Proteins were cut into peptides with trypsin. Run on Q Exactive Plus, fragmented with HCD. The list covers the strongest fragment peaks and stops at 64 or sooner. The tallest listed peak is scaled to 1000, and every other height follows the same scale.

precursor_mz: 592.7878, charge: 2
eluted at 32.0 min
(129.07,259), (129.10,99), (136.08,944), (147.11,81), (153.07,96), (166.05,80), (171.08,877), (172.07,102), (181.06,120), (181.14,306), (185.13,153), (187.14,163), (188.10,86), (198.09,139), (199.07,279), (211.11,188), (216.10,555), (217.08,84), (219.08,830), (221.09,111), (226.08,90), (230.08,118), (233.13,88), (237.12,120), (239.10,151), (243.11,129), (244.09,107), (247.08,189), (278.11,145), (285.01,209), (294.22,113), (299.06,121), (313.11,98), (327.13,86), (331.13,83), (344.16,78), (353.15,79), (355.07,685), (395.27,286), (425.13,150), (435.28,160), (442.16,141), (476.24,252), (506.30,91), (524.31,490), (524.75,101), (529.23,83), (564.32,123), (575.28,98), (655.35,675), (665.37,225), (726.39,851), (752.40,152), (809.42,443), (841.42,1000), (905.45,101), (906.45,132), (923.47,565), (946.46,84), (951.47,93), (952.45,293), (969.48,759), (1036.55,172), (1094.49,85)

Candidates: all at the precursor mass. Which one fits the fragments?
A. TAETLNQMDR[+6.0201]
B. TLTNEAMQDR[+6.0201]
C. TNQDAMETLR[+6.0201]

C, sequence TNQDAMETLR[+6.0201]. Matched b and y ion counts: 1 for A, 1 for B and 10 for C.

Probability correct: 0.99
Peaks accounted for:
ion	m/z
y1+	181.14
y2+	294.22
y3+	395.27
y4+	524.31
y5+	655.35
y6+	726.39
y7+	841.42
y8+	969.48
b2+	216.10
b3+	344.16
y4-H2O+	506.30
y8-H2O+	951.47
y8-NH3+	952.45
y8-H2O++	476.24
b2-H2O+	198.09
b2-NH3+	199.07
b3-NH3+	327.13
b4-NH3+	442.16
a2+	188.10
internal NQ	243.11
internal QD	244.09